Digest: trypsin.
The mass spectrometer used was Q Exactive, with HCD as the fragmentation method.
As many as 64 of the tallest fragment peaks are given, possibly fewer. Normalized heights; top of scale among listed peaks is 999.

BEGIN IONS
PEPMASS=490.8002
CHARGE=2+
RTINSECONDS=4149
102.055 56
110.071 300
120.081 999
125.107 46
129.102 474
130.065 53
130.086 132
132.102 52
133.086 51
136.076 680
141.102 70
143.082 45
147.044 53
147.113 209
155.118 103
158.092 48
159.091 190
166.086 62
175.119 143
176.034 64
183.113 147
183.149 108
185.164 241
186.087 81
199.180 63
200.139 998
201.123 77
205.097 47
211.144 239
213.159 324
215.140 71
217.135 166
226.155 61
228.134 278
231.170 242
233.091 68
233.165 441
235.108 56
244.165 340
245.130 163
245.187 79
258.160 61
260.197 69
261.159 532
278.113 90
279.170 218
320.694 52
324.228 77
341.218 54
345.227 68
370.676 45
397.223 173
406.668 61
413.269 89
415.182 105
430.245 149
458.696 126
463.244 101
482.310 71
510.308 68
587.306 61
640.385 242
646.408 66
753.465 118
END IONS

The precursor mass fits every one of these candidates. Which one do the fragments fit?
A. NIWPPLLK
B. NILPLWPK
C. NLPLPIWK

B, i.e. NILPLWPK. b and y ions matched in the spectrum: 4 for A, 8 for B and 3 for C.

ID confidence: 0.99
Fragment ions: 200.139 a2, 129.102 y1-H2O, 244.165 y2, 228.134 b2, 640.385 y5, 147.113 y1, 159.091 W immonium, 397.223 internal PLW, 430.245 y3, 130.086 y1-NH3, 753.465 y6, 324.228 internal ILP, 510.308 internal LPLW, 226.155 y2-H2O, 341.218 b3, 320.694 y5^2+